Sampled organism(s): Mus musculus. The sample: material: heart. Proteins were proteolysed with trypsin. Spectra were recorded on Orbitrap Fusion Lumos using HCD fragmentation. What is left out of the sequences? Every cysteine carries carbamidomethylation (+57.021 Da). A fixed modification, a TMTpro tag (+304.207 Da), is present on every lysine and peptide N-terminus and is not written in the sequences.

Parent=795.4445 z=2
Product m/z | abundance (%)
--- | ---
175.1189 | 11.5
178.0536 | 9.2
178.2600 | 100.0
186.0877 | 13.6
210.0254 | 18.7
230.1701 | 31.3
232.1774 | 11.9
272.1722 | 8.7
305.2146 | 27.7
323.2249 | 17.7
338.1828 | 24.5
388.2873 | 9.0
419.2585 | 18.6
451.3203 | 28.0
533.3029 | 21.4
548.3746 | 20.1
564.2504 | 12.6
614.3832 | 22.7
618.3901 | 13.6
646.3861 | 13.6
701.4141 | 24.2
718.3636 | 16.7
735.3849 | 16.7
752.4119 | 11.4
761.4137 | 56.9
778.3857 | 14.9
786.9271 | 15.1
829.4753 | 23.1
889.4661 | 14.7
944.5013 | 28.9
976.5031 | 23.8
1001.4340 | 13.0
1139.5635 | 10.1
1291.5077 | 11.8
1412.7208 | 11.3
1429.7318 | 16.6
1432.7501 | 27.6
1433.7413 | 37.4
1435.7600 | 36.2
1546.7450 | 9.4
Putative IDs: {"NNIDQSYK": "99%"}
PTMs: only the fixed ones
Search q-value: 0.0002
Species: Mus musculus
Order not fixed by the main ion series: none
Ion assignments: 451.3203 (y1) | 614.3832 (y2) | 701.4141 (y3) | 829.4753 (y4) | 944.5013 (y5) | 419.2585 (b1) | 533.3029 (b2) | 646.3861 (b3) | 761.4137 (b4) | 889.4661 (b5) | 976.5031 (b6) | 1139.5635 (b7) | 618.3901 (a3) | 786.9271 (p-NH3++) | 305.2146 (intact tag)